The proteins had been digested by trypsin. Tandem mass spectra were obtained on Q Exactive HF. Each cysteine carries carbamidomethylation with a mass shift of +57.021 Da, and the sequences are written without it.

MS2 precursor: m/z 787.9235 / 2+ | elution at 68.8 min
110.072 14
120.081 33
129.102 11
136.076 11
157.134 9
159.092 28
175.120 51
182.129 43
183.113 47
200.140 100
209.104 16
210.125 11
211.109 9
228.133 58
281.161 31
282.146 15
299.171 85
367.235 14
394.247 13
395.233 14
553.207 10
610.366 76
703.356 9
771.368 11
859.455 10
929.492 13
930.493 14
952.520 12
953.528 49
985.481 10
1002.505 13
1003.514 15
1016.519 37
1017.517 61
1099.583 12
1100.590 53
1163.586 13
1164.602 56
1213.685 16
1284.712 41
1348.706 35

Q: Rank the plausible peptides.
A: QVALFSATM[Oxidation]PPQIR 99%

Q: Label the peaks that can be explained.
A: 120.08 imm F; 175.12 y1; 200.14 a2; 210.13 b2-H2O; 211.11 b2-NH3; 228.13 b2; 281.16 b3-H2O; 282.15 b3-NH3; 299.17 b3; 394.25 b4-H2O; 395.23 b4-NH3; 610.37 y5; 929.49 y8; 930.49 y8+i; 952.52 y9-CH4SO; 1016.52 y9; 1099.58 y10-CH4SO; 1163.59 y10

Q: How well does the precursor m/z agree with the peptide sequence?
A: A theoretical m/z of 787.9216 puts the error at +2.4 ppm.

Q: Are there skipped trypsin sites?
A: None present.

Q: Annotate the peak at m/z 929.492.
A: m/z 929.492 is due to y8, that is, the last 8 residues (ATMPPQIR), charge 1+.